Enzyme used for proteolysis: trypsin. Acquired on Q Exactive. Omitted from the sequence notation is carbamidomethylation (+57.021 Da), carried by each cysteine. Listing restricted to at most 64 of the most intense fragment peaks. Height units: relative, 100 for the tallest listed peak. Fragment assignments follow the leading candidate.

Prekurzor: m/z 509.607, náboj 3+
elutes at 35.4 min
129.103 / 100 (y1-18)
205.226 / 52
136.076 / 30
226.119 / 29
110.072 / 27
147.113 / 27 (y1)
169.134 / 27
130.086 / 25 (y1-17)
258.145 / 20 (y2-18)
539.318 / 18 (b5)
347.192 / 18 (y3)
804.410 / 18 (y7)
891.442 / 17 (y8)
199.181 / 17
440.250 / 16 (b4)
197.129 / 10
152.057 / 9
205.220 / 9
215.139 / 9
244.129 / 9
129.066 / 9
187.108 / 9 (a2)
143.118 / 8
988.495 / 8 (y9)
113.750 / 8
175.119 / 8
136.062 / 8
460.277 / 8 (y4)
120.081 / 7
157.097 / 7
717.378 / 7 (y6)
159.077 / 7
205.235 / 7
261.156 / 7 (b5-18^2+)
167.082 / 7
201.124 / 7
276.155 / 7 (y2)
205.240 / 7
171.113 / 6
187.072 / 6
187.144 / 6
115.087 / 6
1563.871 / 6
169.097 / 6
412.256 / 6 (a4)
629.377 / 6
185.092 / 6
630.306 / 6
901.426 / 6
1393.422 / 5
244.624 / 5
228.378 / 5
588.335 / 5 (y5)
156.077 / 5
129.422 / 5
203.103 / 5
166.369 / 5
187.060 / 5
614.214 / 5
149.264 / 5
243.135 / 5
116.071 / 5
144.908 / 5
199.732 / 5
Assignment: VDKPVPSSEQLAEK
Confidence: almost certain
Modifications: none
Matched intensity: 41%
Cleavages seen: 10 of 13
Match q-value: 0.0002
Measured neutral mass: 1525.799 Da
Order not fixed by the main ion series: V1-P4